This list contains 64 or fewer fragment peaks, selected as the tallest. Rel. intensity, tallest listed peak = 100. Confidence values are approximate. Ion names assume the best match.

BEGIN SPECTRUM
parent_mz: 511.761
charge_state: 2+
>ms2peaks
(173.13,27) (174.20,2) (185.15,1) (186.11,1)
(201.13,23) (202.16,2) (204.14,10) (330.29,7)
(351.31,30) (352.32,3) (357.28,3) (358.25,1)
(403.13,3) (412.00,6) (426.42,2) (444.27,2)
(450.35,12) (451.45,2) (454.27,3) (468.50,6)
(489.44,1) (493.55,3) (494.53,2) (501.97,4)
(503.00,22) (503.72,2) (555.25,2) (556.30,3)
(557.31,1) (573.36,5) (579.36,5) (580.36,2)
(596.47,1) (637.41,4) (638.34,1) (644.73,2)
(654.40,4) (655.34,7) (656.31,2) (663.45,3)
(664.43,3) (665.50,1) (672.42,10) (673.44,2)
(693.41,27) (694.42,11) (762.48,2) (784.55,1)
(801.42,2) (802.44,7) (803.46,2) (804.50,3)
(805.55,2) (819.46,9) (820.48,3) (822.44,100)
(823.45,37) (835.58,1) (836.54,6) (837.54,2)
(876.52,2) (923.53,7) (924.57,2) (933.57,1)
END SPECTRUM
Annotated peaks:
204.14	y2+
351.31	y3+
450.35	y4+
579.36	y5+
693.41	y6+
822.44	y7+
468.50	y8++
201.13	b2+
330.29	b3+
444.27	b4+
573.36	b5+
672.42	b6+
819.46	b7+
876.52	b8+
804.50	y7-H2O+
556.30	b5-NH3+
654.40	b6-H2O+
655.34	b6-NH3+
801.42	b7-H2O+
802.44	b7-NH3+
173.13	a2+
503.00	p-H2O++
352.32	y3+ isotope
451.45	y4+ isotope
557.31	b5-NH3+ isotope
580.36	y5+ isotope
656.31	b6-NH3+ isotope
673.44	b6+ isotope
694.42	y6+ isotope
803.46	b7-NH3+ isotope
820.48	b7+ isotope
823.45	y7+ isotope
Leading candidate: SLENEVFGK (0.99)
Formula: C45H71N11O16
Share of listed intensity explained: 83%
Bond coverage: 8 of 8
Stretches of unproven order: none

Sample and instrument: Organisms in this study: Bathymodiolus thermophilus and Bathymodiolus azoricus. Conditions of this sample: material: gill tissue. Proteolysis was carried out with trypsin. Expect fragment mass errors of up to 0.5 m/z.